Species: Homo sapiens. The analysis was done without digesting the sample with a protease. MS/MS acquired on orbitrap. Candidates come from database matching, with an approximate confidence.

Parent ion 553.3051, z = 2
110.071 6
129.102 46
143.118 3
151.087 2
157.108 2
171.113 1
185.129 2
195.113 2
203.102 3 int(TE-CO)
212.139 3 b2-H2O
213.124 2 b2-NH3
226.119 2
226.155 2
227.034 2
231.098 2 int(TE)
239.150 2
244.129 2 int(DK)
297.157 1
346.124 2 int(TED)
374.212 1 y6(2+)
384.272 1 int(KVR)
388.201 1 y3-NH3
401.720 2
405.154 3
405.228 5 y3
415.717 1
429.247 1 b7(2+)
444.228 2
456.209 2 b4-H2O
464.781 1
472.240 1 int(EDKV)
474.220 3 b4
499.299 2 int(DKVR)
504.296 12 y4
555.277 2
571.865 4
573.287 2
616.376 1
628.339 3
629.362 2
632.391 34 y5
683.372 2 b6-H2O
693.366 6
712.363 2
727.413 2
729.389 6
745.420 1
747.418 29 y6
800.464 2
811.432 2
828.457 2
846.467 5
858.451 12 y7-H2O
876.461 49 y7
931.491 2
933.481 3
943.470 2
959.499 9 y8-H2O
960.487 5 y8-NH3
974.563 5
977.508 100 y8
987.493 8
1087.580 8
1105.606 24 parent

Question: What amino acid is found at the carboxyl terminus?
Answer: M, methionine.

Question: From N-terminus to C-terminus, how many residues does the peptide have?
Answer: Number of residues: 9.

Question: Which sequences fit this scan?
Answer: {"KTEDKVRVM": 0.99}

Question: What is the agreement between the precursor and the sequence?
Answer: By calculation the m/z is 553.3053, which means an error of -0.4 ppm.

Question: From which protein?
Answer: Caspase-4 (CASP4, P49662), residues 49 to 57.

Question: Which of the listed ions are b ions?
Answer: b4 and b7.